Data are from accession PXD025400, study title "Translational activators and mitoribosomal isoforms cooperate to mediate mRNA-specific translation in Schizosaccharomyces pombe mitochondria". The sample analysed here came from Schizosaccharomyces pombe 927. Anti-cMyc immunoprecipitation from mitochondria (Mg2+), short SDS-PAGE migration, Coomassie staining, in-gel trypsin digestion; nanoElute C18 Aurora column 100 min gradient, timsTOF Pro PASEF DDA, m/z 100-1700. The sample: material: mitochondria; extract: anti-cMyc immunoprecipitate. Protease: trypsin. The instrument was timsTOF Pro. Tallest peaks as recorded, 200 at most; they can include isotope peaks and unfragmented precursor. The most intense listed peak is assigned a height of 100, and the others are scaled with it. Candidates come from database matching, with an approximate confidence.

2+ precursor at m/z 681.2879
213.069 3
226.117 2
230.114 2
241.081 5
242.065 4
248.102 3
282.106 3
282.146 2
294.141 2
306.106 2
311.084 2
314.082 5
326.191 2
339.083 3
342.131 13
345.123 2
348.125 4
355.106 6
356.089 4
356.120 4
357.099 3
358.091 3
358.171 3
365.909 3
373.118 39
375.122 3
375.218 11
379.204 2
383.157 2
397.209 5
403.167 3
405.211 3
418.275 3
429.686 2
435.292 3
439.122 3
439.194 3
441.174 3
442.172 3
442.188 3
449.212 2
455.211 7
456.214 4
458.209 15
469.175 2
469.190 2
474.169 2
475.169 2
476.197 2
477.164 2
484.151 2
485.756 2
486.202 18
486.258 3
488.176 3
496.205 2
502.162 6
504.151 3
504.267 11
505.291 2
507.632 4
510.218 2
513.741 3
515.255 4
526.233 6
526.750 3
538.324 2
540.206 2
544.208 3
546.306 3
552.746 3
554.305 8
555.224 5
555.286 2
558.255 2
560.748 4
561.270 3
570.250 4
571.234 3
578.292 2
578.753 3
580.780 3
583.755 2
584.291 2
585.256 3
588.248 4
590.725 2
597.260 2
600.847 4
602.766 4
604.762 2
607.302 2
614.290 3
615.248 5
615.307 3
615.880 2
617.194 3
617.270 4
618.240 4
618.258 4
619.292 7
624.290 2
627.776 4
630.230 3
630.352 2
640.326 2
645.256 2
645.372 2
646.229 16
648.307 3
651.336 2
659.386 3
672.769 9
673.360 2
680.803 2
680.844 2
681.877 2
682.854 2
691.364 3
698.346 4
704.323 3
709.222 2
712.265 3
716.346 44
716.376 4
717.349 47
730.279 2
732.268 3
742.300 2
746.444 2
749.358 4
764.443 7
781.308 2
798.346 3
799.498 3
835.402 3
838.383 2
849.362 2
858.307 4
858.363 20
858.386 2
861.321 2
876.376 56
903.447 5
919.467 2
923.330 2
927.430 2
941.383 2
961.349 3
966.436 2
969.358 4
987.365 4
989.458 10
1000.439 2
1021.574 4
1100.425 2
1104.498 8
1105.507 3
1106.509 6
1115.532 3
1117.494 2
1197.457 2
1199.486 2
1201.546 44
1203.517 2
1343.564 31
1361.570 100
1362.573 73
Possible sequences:
  C[Carbamidomethyl]PDIC[Carbamidomethyl]PDELDK (confidence 99%)
PTMs: carbamidomethylation on C1 and carbamidomethylation on C5; Molecular formula: C55H88N14O22S2; Theoretical neutral mass: 1360.5639 Da; Mass error: -1.9 ppm; Share of listed intensity explained: 53%; Backbone bonds with an ion: 9 of 10; Protein: Protein sco1 (sco1, O42899); Observed mass: 1360.561 Da
Matched peaks:
* 342.131 = internal-PDE
* 345.123 = a3
* 355.106 = b3-H2O
* 373.118 = b3
* 375.218 = y3
* 429.686 = y7-H2O++
* 455.211 = internal-PDEL
* 456.214 = internal-PDEL 13C
* 458.209 = a4
* 486.202 = b4
* 486.258 = y4-H2O
* 502.162 = internal-C[Carbamidomethyl]PDE
* 504.267 = y4
* 552.746 = y9++
* 618.240 = a5
* 619.292 = y5
* 646.229 = b5
* 672.769 = parent-NH3++
* 716.346 = y6
* 858.307 = b7
* 858.363 = y7-H2O
* 876.376 = y7
* 987.365 = b8
* 989.458 = y8
* 1100.425 = b9
* 1104.498 = y9
* 1105.507 = y9 13C
* 1197.457 = b10-H2O
* 1201.546 = y10
* 1361.570 = parent
* 1362.573 = parent 13C